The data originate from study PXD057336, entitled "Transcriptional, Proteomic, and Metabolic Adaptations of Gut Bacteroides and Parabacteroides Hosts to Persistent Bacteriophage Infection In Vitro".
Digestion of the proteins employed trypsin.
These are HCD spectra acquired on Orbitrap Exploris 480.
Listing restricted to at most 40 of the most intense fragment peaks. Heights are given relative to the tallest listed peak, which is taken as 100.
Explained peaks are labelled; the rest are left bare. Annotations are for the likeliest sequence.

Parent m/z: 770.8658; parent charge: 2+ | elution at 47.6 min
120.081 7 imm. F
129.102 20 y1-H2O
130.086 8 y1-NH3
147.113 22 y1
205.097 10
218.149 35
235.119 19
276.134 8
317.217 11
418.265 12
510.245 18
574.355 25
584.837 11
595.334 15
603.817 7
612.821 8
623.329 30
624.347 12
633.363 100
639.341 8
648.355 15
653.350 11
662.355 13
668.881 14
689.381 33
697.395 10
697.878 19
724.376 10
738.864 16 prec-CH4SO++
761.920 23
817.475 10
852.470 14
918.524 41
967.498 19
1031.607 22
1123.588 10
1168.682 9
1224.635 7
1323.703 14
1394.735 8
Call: RFM(ox)GETWDQVQK
Certainty: toss-up
Also possible: none
Neutral mass: 1539.717 Da
Likely interfering peptide: FGAPHITKDGVTVAK, 2+, precursor 770.93. Ions: b2 205.097, y2 218.149, b3 276.134, y3 317.217, y4 418.265, b5 510.245, y6 574.355, b6 623.329, y7 689.381, b7 724.376, y8 817.475, b8 852.470, y9 918.524, b9 967.498, y10 1031.607, b11 1123.588, b12 1224.635, b13 1323.703, b14 1394.735